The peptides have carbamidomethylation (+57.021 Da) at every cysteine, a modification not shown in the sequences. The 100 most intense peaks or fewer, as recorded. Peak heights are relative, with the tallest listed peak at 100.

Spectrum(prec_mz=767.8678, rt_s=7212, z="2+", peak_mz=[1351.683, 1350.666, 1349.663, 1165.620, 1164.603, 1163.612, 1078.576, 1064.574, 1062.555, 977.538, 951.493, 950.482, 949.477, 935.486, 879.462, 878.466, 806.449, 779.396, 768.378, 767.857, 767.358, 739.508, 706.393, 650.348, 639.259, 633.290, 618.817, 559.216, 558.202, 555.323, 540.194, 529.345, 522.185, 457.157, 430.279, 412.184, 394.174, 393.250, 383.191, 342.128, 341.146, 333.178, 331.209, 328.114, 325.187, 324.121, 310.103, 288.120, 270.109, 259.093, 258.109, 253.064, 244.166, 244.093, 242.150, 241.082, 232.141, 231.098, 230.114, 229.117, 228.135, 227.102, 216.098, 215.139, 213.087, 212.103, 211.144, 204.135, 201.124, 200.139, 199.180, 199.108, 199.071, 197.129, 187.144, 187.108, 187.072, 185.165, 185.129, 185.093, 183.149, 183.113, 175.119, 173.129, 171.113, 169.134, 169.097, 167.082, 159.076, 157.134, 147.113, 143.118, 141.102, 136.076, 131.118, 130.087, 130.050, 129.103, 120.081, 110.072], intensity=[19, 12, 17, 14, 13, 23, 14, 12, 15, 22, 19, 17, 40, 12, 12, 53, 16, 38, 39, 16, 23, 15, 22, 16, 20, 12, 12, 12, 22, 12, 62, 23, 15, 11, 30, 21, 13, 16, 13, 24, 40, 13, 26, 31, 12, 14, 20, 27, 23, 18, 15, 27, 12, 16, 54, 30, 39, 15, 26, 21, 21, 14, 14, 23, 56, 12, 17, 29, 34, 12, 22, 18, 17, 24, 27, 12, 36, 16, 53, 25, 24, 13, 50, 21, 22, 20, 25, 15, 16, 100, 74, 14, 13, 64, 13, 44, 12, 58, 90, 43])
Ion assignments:
147.11 y1
393.25 y3
650.35 y5
779.40 y6
878.47 y7
977.54 y8
1078.58 y9
199.07 b2
328.11 b3
457.16 b4
558.20 b5
129.10 y1-H2O
130.09 y1-NH3
310.10 b3-H2O
540.19 b5-H2O
639.26 b6-H2O
120.08 immonium F
879.46 y7 isotope
Proposed peptides: {"[Gln->pyro-Glu]-QSEETVVEEQFVK": "firm, 99%"}
Modifications: cyclisation to pyroglutamate on the N-terminus | Bond coverage: 9 of 12 | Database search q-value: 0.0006 | Protein match: KH domain-containing protein akap-1 (akap-1, Q09285) | Location: 289-301 | Organism: Caenorhabditis elegans | Neutral mass: 1533.721 Da

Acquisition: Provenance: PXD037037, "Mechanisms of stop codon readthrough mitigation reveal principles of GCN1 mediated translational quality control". Organisms in this study: Caenorhabditis elegans and Homo sapiens. Peptides were produced with trypsin as the protease. Acquisition: HCD on Q Exactive HF.